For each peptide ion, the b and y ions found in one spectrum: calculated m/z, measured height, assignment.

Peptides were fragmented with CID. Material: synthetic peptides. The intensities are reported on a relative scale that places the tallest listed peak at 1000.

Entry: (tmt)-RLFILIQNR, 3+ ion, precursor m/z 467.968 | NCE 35
mass=175.12, height=420 y1+ / mass=193.64, height=140 b1++ / mass=209.11, height=20 y3++
mass=250.18, height=90 b2++ / mass=265.66, height=30 y4++ / mass=289.16, height=110 y2+
mass=322.20, height=30 y5++ / mass=323.72, height=380 b3++ / mass=378.74, height=80 y6++
mass=380.26, height=300 b4++ / mass=386.27, height=170 b1+ / mass=417.22, height=520 y3+
mass=436.80, height=670 b5++ / mass=452.27, height=150 y7++ / mass=493.34, height=400 b6++
mass=499.36, height=40 b2+ / mass=508.82, height=20 y8++ / mass=530.30, height=770 y4+
mass=557.37, height=760 b7++ / mass=614.39, height=1000 b8++ / mass=643.39, height=680 y5+
mass=646.42, height=80 b3+ / mass=756.47, height=120 y6+ / mass=759.51, height=230 b4+
mass=872.59, height=130 b5+ / mass=903.54, height=60 y7+ / mass=985.68, height=70 b6+
mass=1016.63, height=20 y8+ / mass=1113.73, height=10 b7+

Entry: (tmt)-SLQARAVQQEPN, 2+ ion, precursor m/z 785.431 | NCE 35
mass=230.11, height=30 y2+ / mass=317.20, height=20 b1+ / mass=359.16, height=20 y3+
mass=428.76, height=10 b6++ / mass=430.29, height=30 b2+ / mass=478.30, height=30 b7++
mass=487.21, height=20 y4+ / mass=506.76, height=10 y9++ / mass=542.33, height=30 b8++
mass=558.34, height=50 b3+ / mass=606.36, height=150 b9++ / mass=627.33, height=50 y11++
mass=629.38, height=60 b4+ / mass=670.88, height=1000 b10++ / mass=714.34, height=550 y6+
mass=719.40, height=140 b11++ / mass=856.52, height=20 b6+ / mass=955.59, height=50 b7+
mass=1083.65, height=30 b8+ / mass=1140.58, height=20 y10+ / mass=1211.71, height=80 b9+
mass=1340.75, height=130 b10+

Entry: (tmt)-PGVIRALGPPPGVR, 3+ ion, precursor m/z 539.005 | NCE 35
mass=175.12, height=120 y1+ / mass=263.16, height=30 y5++ / mass=311.69, height=80 y6++
mass=331.21, height=10 y3+ / mass=340.20, height=10 y7++ / mass=376.75, height=320 b5++
mass=384.24, height=50 b2+ / mass=396.74, height=40 y8++ / mass=412.27, height=60 b6++
mass=428.26, height=110 y4+ / mass=432.26, height=50 y9++ / mass=468.81, height=70 b7++
mass=483.31, height=290 b3+ / mass=497.32, height=440 b8++ / mass=510.31, height=30 y10++
mass=525.31, height=400 y5+ / mass=545.85, height=70 b9++ / mass=566.85, height=90 y11++
mass=594.38, height=190 b10++ / mass=596.40, height=110 b4+ / mass=616.39, height=20 y12++
mass=622.37, height=310 y6+ / mass=642.90, height=60 b11++ / mass=644.90, height=110 y13++
mass=671.41, height=1000 b12++ / mass=679.39, height=350 y7+ / mass=720.95, height=810 b13++
mass=752.50, height=10 b5+ / mass=792.47, height=110 y8+ / mass=863.51, height=170 y9+
mass=936.62, height=20 b7+ / mass=993.64, height=20 b8+

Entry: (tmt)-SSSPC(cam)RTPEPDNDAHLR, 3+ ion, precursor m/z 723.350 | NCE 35
mass=288.20, height=20 y2+ / mass=306.17, height=10 y5++ / mass=317.20, height=30 b1+
mass=404.23, height=30 b2+ / mass=425.26, height=30 y3+ / mass=452.73, height=170 b6++
mass=469.23, height=50 y8++ / mass=491.27, height=130 b3+ / mass=496.30, height=1000 y4+
mass=503.25, height=110 b7++ / mass=551.78, height=10 b8++ / mass=582.28, height=20 y10++
mass=588.32, height=40 b4+ / mass=611.33, height=20 y5+ / mass=616.30, height=520 b9++
mass=632.80, height=10 y11++ / mass=710.85, height=20 y12++ / mass=725.37, height=20 y6+
mass=748.35, height=50 b5+ / mass=779.36, height=50 b12++ / mass=836.88, height=920 b13++
mass=839.39, height=30 y14++ / mass=840.40, height=50 y7+ / mass=872.39, height=130 b14++
mass=882.91, height=50 y15++ / mass=904.45, height=30 b6+ / mass=926.42, height=110 y16++
mass=937.45, height=360 y8+ / mass=940.92, height=210 b15++ / mass=997.47, height=140 b16++
mass=1005.50, height=210 b7+ / mass=1066.49, height=10 y9+ / mass=1163.54, height=140 y10+
mass=1231.59, height=30 b9+ / mass=1264.59, height=60 y11+ / mass=1443.67, height=20 b11+

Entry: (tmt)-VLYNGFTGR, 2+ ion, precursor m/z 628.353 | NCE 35
mass=232.14, height=10 y2+ / mass=329.24, height=190 b1+ / mass=333.19, height=10 y3+
mass=442.32, height=190 b2+ / mass=480.26, height=20 y4+ / mass=537.28, height=1000 y5+
mass=605.39, height=160 b3+ / mass=651.32, height=20 y6+ / mass=719.43, height=110 b4+
mass=776.45, height=40 b5+ / mass=814.38, height=60 y7+ / mass=923.52, height=50 b6+
mass=927.47, height=120 y8+ / mass=1024.57, height=30 b7+ / mass=1081.59, height=50 b8+

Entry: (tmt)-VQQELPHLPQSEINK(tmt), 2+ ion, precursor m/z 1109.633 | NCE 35
mass=329.24, height=20 b1+ / mass=376.28, height=20 y1+ / mass=457.30, height=50 b2+
mass=490.32, height=50 y2+ / mass=585.36, height=80 b3+ / mass=603.40, height=70 y3+
mass=696.40, height=20 y10++ / mass=714.40, height=490 b4+ / mass=732.45, height=30 y4+
mass=819.48, height=80 y5+ / mass=827.48, height=630 b5+ / mass=864.98, height=10 b13++
mass=924.54, height=40 b6+ / mass=947.54, height=20 y6+ / mass=1044.59, height=1000 y7+
mass=1061.59, height=330 b7+ / mass=1157.67, height=180 y8+ / mass=1174.68, height=430 b8+
mass=1294.73, height=70 y9+ / mass=1391.78, height=610 y10+ / mass=1399.79, height=20 b10+
mass=1504.87, height=80 y11+ / mass=1615.86, height=40 b12+ / mass=1633.91, height=20 y12+
mass=1728.95, height=30 b13+ / mass=1842.99, height=20 b14+

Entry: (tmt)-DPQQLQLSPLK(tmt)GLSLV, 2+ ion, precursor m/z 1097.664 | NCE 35
mass=345.20, height=190 b1+ / mass=442.25, height=10 b2+ / mass=570.31, height=80 b3+
mass=698.37, height=220 b4+ / mass=811.45, height=320 b5+ / mass=813.01, height=10 y13++
mass=845.57, height=120 y6+ / mass=854.01, height=460 b11++ / mass=882.52, height=390 b12++
mass=925.57, height=160 y15++ / mass=939.51, height=1000 b6+ / mass=958.65, height=20 y7+
mass=982.58, height=220 b14++ / mass=1039.12, height=620 b15++ / mass=1052.59, height=390 b7+
mass=1055.70, height=540 y8+ / mass=1139.63, height=290 b8+ / mass=1142.73, height=290 y9+
mass=1255.82, height=150 y10+ / mass=1349.76, height=60 b10+ / mass=1383.88, height=140 y11+
mass=1496.96, height=60 y12+ / mass=1625.02, height=30 y13+ / mass=1850.13, height=270 y15+